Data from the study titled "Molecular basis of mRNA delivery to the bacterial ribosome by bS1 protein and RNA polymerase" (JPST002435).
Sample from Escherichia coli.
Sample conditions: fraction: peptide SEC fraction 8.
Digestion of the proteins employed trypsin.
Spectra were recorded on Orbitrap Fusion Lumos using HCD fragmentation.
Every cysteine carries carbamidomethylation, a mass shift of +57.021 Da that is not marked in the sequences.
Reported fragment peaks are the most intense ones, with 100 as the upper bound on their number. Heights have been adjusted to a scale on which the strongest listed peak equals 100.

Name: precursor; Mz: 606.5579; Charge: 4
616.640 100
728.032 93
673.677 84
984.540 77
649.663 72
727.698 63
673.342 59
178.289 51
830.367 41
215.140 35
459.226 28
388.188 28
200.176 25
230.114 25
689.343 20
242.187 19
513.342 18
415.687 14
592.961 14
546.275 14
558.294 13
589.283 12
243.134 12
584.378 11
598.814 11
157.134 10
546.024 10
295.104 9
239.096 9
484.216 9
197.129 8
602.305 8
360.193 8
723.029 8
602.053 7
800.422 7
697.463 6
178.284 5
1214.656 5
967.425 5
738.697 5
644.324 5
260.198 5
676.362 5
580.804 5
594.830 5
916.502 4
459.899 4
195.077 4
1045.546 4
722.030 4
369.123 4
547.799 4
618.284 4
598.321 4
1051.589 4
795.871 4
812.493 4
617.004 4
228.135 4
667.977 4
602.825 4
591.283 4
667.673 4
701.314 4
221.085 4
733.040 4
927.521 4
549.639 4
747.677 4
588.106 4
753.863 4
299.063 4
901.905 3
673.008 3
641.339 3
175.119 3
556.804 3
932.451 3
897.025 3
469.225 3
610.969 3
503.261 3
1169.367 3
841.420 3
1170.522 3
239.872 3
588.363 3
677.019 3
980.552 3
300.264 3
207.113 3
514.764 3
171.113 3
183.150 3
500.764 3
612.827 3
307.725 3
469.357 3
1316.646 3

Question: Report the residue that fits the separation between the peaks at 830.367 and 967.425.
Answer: The gap is 137.058, which matches histidine (H), residue mass 137.059.

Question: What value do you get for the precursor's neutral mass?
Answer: In daltons, 2422.202, from (m/z − 1.00728) × 4.

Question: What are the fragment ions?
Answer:
| m/z | ion |
|---|---|
| 616.640 | y16^3 |
| 728.032 | y19^3 M+1 |
| 673.677 | y18^3 M+1 |
| 649.663 | y17^3 |
| 727.698 | y19^3 |
| 673.342 | y18^3 |
| 830.367 | y7 |
| 215.140 | a2 |
| 459.226 | b4-18 |
| 388.188 | b3-18 |
| 689.343 | y12^2 |
| 415.687 | y7^2 |
| 592.961 | y15^3 |
| 546.275 | y19^4 M+1 |
| 558.294 | b5-18 |
| 243.134 | b2 |
| 546.024 | y19^4 |
| 484.216 | y8^2 |
| 197.129 | int. PV |
| 602.305 | parent-17^4 |
| 602.053 | parent-18^4 |
| 967.425 | y8 |
| 459.899 | y12^3 |
| 618.284 | y5 |
| 591.283 | y10^2 |
| 753.863 | y13^2 |
| 175.119 | y1 |
| 503.261 | y4 |
| 514.764 | b9-18^2 |
| 171.113 | int. AV |
| 612.827 | b11-18^2 |

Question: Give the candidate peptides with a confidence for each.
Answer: ELYAVANREPVTIHPDDAQER
Match probability: 0.99
Other contenders: n/a